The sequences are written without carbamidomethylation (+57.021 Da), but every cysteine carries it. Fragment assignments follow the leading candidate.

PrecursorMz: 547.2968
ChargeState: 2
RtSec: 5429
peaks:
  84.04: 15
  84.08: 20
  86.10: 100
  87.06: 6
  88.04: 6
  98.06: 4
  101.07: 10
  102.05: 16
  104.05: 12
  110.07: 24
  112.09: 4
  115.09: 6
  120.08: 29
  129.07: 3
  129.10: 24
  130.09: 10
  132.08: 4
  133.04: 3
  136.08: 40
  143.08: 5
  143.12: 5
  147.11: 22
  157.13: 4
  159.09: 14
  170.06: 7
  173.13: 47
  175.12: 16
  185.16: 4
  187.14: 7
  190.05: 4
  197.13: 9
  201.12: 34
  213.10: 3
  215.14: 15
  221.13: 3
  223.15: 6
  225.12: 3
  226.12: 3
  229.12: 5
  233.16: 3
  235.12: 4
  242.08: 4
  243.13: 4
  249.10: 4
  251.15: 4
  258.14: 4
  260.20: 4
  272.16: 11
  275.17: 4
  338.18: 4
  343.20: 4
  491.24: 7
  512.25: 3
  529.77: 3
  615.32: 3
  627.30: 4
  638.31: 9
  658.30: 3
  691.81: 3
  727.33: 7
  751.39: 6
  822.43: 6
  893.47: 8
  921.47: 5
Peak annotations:
y1+	147.11
y2+	275.17
y4+	491.24
y5+	638.31
y6+	751.39
y7+	822.43
y8+	893.47
b2+	201.12
b3+	272.16
b4+	343.20
y1-H2O+	129.10
y1-NH3+	130.09
y2-NH3+	258.14
a2+	173.13
internal AA-CO	115.09
internal AA	143.08
E-H2O immonium	84.04
K-NH3 immonium	84.08
L/I immonium	86.10
Q immonium	101.07
E immonium	102.05
F immonium	120.08
Candidate sequences:
  SLAALFSEQK, confident
Modifications: none
Calculated mass: 1092.5815 Da
Precursor error: -2.3 ppm
Matched intensity: 59%
Cleavages seen: 7 of 9
From protein: MYB binding protein (P160) 1a (MYBBP1A, A0A671TT56)
Location: 833-842
Residues the ladder does not order: S1-L2, S7-E8

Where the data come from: Sampled organism(s): Sparus aurata. Recorded for this sample: material: skin mucus; treatment: hypoxia. Proteins were proteolysed with trypsin. Analysis was carried out on Q Exactive.